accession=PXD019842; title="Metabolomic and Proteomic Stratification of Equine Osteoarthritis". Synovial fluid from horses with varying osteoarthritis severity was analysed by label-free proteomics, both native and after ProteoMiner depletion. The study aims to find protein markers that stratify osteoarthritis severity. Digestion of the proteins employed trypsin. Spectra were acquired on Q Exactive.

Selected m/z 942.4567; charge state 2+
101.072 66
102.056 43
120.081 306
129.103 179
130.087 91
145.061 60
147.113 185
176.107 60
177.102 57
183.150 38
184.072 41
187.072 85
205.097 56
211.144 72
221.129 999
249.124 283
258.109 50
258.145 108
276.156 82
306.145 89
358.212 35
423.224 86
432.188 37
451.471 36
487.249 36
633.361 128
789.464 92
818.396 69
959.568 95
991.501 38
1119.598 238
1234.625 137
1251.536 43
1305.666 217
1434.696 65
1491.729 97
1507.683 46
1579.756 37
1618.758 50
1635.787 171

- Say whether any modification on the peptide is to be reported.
  Yes, specifically carbamidomethylation on C9.

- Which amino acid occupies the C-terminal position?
  K, lysine.

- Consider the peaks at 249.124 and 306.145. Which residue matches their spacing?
  A difference of 57.021 is observed; it matches glycine (G), residue mass 57.021.

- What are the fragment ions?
  y1 = 147.11; y2 = 276.16; y3 = 423.22; y5 = 633.36; y6 = 789.46; y8 = 959.57; y9 = 1119.60; y10 = 1234.63; y11 = 1305.67; y12 = 1434.70; y13 = 1491.73; y15 = 1635.79; y15^2 = 818.40; b2 = 249.12; b3 = 306.15; b12 = 1251.54; y1-18 = 129.10; y1-17 = 130.09; y2-18 = 258.15; y15-17 = 1618.76; b5-18 = 432.19; a2 = 221.13; int GS = 145.06; int FG-28 = 177.10; int PL-28 = 183.15; int GE = 187.07; int FG = 205.10; int PL = 211.14; int GEA = 258.11; int PLF = 358.21; int C(+57.02)GLR = 487.25; Imm-E = 102.06; Imm-F = 120.08

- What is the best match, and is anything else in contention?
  {"TFGSGEADC(+57.02)GLRPLFEK": "99%"}

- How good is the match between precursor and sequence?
  Against the calculated m/z of 942.4515, the error is +5.6 ppm.

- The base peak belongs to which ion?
  The peak at m/z 221.129 belongs to a2, i.e. the first 2 residues (TF), charge 1+, minus CO.

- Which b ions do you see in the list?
  b2, b3 and b12.

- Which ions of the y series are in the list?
  y1, y2, y3, y5, y6, y8, y9, y10, y11, y12, y13 and y15.